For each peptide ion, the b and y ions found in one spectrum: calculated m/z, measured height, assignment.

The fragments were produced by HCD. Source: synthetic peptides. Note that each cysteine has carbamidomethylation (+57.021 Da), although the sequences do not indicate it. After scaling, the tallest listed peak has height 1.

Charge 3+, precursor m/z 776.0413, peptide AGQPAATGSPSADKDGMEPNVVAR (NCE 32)
129.066 0.20 (b2)
175.119 0.09 (y1)
246.156 0.06 (y2)
257.124 0.29 (b3)
328.198 0.04 (y6 2+)
345.224 0.11 (y3)
354.177 0.04 (b4)
425.214 0.05 (b5)
444.293 0.03 (y4)
496.251 0.05 (b6)
558.336 0.03 (y5)
597.299 0.03 (b7)
608.311 0.07 (y11 2+)
655.389 0.60 (y6)
665.825 0.05 (y12 2+)
701.343 0.03 (y13 2+)
741.353 0.02 (b9)
744.859 0.04 (y14 2+)
784.431 0.19 (y7)
793.386 0.63 (y15 2+)
836.902 0.16 (y16 2+)
838.405 0.02 (b10)
865.412 0.42 (y17 2+)
915.472 0.07 (y8)
915.936 0.51 (y18 2+)
951.455 0.52 (y19 2+)
972.493 0.33 (y9)
986.973 0.32 (y20 2+)
1035.500 1.00 (y21 2+)
1087.520 0.27 (y10)
1099.529 0.03 (y22 2+)
1215.615 0.13 (y11)
1330.642 0.09 (y12)
1401.679 0.03 (y13)
1488.711 0.03 (y14)
1585.764 0.17 (y15)
1672.796 0.02 (y16)
1729.817 0.03 (y17)

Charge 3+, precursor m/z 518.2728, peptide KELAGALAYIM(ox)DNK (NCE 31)
147.113 0.06 (y1)
258.145 0.05 (b2)
261.156 0.21 (y2)
318.655 0.07 (y5 2+)
342.208 0.03 (b7 2+)
371.229 0.04 (b3)
376.183 0.09 (y3)
377.727 0.02 (b8 2+)
400.186 0.13 (y6 2+)
442.266 0.03 (b4)
499.287 0.14 (b5)
523.218 0.52 (y4)
570.325 1.00 (b6)
636.302 0.59 (y5)
683.409 0.70 (b7)
754.446 0.44 (b8)
799.365 0.52 (y6)
870.403 0.32 (y7)
917.509 0.11 (b9)

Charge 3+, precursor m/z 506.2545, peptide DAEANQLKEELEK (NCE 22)
147.113 0.01 (y1)
187.071 0.31 (b2)
316.114 0.06 (b3)
388.213 0.02 (y6 2+)
444.755 0.02 (y7 2+)
565.806 0.10 (y9 2+)
601.325 0.57 (y10 2+)
647.325 0.01 (y5)
665.846 1.00 (y11 2+)
701.365 0.03 (y12 2+)

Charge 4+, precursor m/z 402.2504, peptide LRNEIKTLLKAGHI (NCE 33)
132.102 0.16 (y1)
199.113 0.02 (y4 2+)
257.143 0.07 (b4 2+)
263.161 0.04 (y5 2+)
269.161 0.34 (y2)
270.192 0.08 (b2)
319.703 0.03 (y6 2+)
326.182 0.22 (y3)
365.241 0.03 (y10 3+)
376.245 0.02 (y7 2+)
377.732 0.02 (b6 2+)
384.235 0.16 (b3)
397.219 0.65 (y4)
426.769 0.06 (y8 2+)
427.606 0.02 (b11 3+)
428.256 0.34 (b7 2+)
484.798 0.18 (b8 2+)
490.816 0.11 (y9 2+)
492.300 0.07 (b13 3+)
498.303 0.02 (y13 3+)
513.278 1.00 (b4)
525.314 0.31 (y5)
541.340 0.02 (b9 2+)
626.362 0.44 (b5)
638.398 0.13 (y6)
751.482 0.06 (y7)
754.457 0.31 (b6)
852.530 0.05 (y8)
855.505 0.05 (b7)
968.589 0.03 (b8)

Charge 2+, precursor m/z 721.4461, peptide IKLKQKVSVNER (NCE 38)
175.119 0.25 (y1)
242.186 0.54 (b2)
304.162 0.03 (y2)
355.270 0.26 (b3)
418.204 0.07 (y3)
517.273 0.10 (y4)
544.315 0.20 (y9 2+)
600.857 0.17 (y10 2+)
604.305 0.44 (y5)
611.424 0.05 (b5)
664.904 0.21 (y11 2+)
703.373 0.56 (y6)
831.468 0.83 (y7)
959.527 1.00 (y8)
1087.622 0.53 (y9)
1200.706 0.35 (y10)

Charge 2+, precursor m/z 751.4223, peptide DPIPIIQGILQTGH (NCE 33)
156.077 0.38 (y1)
213.087 0.99 (b2)
314.146 0.31 (y3)
326.171 0.60 (b3)
423.224 0.15 (b4)
427.230 0.04 (y8 2+)
442.204 0.17 (y4)
483.772 0.07 (y9 2+)
536.308 0.08 (b5)
540.314 0.06 (y10 2+)
555.289 0.42 (y5)
588.840 1.00 (y11 2+)
649.392 0.04 (b6)
668.373 0.08 (y6)
725.394 0.54 (y7)
777.451 0.02 (b7)
834.472 0.02 (b8)
853.453 0.18 (y8)
947.556 0.02 (b9)
966.537 0.44 (y9)
1079.621 0.08 (y10)
1176.674 0.87 (y11)
1289.758 0.02 (y12)

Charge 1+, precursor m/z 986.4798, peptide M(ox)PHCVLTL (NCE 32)
233.150 0.04 (y2)
382.154 0.33 (b3)
542.185 0.27 (b4)
605.333 0.07 (y5)
641.253 0.24 (b5)
742.392 1.00 (y6)
754.337 0.20 (b6)
839.444 0.12 (y7)
855.385 0.06 (b7)

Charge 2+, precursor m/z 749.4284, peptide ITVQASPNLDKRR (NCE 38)
175.119 1.00 (y1)
215.139 0.70 (b2)
449.764 0.25 (y7 2+)
459.315 0.76 (y3)
493.281 0.20 (y8 2+)
513.303 0.05 (b5)
528.799 0.12 (y9 2+)
574.342 0.07 (y4)
584.322 0.15 (b11 2+)
592.828 0.21 (y10 2+)
642.363 0.46 (y11 2+)
692.886 0.31 (y12 2+)
811.431 0.08 (b8)
898.522 0.19 (y7)
985.554 0.14 (y8)
1056.591 0.22 (y9)
1167.637 0.24 (b11)
1184.649 0.11 (y10)
1323.738 0.15 (b12)

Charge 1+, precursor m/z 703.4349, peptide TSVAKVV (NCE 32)
118.086 0.01 (y1)
189.087 0.14 (b2)
217.155 0.03 (y2)
288.155 0.58 (b3)
345.250 0.29 (y3)
359.193 0.61 (b4)
416.287 0.13 (y4)
487.287 0.27 (b5)
515.355 0.03 (y5)
586.356 1.00 (b6)
602.387 0.01 (y6)

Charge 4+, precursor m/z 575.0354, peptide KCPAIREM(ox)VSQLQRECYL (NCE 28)
132.102 0.42 (y1)
289.133 0.17 (b2)
295.165 0.13 (y2)
396.867 0.06 (b10 3+)
501.747 0.06 (b8 2+)
551.281 0.12 (b9 2+)
570.307 0.07 (b5)
571.968 0.05 (b14 3+)
594.797 0.07 (b10 2+)
614.982 0.13 (b15 3+)
637.985 0.14 (y15 3+)
648.324 0.02 (y10 2+)
658.826 0.26 (b11 2+)
668.326 1.00 (b16 3+)
715.368 0.04 (b12 2+)
722.680 0.56 (b17 3+)
723.680 0.24 (y17 3+)
740.340 0.05 (y5)
868.398 0.07 (y6)
981.482 0.04 (y7)
1001.985 0.03 (b16 2+)
1002.486 0.04 (b8)

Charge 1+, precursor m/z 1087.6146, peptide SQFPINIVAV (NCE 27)
216.098 0.08 (b2)
288.192 0.02 (y3)
363.166 0.14 (b3)
460.219 0.07 (b4)
515.319 0.03 (y5)
573.303 0.11 (b5)
687.346 0.24 (b6)
725.456 0.46 (y7)
800.430 1.00 (b7)
872.524 0.25 (y8)
899.499 0.51 (b8)
970.536 0.28 (b9)

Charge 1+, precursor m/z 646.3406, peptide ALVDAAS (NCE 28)
177.087 0.05 (y2)
185.128 0.24 (b2)
248.124 0.02 (y3)
284.197 0.14 (b3)
363.151 0.15 (y4)
399.224 0.31 (b4)
462.219 0.16 (y5)
470.261 0.72 (b5)
541.298 1.00 (b6)

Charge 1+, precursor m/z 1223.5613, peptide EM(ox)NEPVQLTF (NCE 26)
267.134 0.02 (y2)
277.085 0.02 (b2)
391.128 0.04 (b3)
508.277 0.12 (y4)
520.171 0.29 (b4)
617.224 0.03 (b5)
704.398 1.00 (y6)
716.292 0.31 (b6)
833.440 0.06 (y7)
844.351 0.33 (b7)
947.483 0.04 (y8)
957.435 0.70 (b8)
1058.482 0.29 (b9)

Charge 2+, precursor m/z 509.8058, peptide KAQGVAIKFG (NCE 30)
200.139 0.11 (b2)
223.108 0.84 (y2)
328.198 0.13 (b3)
351.203 0.39 (y3)
385.219 0.03 (b4)
398.756 0.03 (b8 2+)
410.240 0.02 (y8 2+)
464.287 0.11 (y4)
472.290 0.60 (b9 2+)
484.288 0.21 (b5)
535.324 0.11 (y5)
555.325 0.29 (b6)
668.409 1.00 (b7)
691.414 0.11 (y7)
796.504 0.50 (b8)
819.472 0.11 (y8)
890.509 0.18 (y9)